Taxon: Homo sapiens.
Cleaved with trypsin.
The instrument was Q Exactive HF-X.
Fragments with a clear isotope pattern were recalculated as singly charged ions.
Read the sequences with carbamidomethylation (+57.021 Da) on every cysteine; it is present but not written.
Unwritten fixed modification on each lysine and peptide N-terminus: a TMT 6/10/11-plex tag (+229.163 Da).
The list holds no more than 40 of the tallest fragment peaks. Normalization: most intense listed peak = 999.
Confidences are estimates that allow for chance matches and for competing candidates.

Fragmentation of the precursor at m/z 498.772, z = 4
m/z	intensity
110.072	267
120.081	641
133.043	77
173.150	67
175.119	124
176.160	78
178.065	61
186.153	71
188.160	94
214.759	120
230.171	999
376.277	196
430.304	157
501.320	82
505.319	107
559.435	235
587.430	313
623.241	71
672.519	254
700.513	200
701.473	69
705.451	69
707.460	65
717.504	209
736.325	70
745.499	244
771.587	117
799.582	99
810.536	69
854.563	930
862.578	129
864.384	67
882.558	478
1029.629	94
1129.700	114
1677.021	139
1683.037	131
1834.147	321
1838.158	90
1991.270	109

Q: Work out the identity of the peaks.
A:
ion	m/z
y1	175.119
y4	623.241
y5	736.325
y6	864.384
b1	587.430
b3	745.499
b4	882.558
b5	1029.629
a1	559.435
a3	717.504
a4	854.563
imm H	110.072
imm F	120.081
imm C(cam)	133.043
tag ion	230.171

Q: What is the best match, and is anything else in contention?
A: KGTHFVQLCCQR [firm]

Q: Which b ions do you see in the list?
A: b1, b3, b4 and b5.

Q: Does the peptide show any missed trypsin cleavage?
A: No cut occurred after K1, so the count is 1.

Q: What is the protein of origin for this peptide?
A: Methylcrotonoyl-CoA carboxylase beta chain, mitochondrial (MCCC2, Q9HCC0), residues 383 to 394.

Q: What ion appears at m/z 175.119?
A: The signal at m/z 175.119 is annotated y1: the last residue (R), charge 1+.